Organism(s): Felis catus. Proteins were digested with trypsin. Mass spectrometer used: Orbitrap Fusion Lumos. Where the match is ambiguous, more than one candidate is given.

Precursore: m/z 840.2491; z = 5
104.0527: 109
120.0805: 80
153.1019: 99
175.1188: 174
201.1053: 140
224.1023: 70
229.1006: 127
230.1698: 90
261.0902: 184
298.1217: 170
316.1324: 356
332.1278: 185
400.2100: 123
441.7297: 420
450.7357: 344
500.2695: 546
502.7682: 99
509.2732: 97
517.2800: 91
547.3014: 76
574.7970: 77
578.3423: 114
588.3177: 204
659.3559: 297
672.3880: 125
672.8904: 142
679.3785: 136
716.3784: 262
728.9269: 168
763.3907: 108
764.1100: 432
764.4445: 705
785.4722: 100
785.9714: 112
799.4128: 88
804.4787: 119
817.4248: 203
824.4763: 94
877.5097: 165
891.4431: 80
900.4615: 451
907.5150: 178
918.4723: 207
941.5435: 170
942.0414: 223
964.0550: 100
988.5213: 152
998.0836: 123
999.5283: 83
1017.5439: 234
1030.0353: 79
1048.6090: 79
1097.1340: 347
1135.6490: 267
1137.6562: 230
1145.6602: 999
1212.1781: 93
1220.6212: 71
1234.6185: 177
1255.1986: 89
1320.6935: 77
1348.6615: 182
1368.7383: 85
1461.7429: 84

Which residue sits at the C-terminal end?
Arginine, symbol R.

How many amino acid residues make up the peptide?
It has 34 residues.

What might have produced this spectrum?
[+229.1629]-GTEAAGTTVMEAIPMSMPPTIQFNK[+229.1629]PFVIILYDR
ID confidence: 0.99

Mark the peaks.
imm M 104.0527, imm F 120.0805, y1 175.1188, int. PM-CO 201.1053, int. PM 229.1006, cleaved tag 230.1698, int. ME 261.0902, int. PMS-H2O 298.1217, int. PMS 316.1324, int. MEA 332.1278, b3 517.2800, b4 588.3177, b5 659.3559, y5 679.3785, b6 716.3784, y17^3 764.1100, y17^3 M+1 764.4445, b7-H2O 799.4128, b7 817.4248, y12^2 877.5097, b8-H2O 900.4615, b8 918.4723, y13^2 941.5435, y13^2 M+1 942.0414, y14^2 998.0836, b9-H2O 999.5283, b9 1017.5439, y15^2 1048.6090, y16^2 1097.1340, y9 1135.6490, y17^2 1145.6602, b12 1348.6615, y21^2 1368.7383, b13 1461.7429

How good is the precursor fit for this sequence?
A theoretical m/z of 840.2499 puts the error at -0.9 ppm.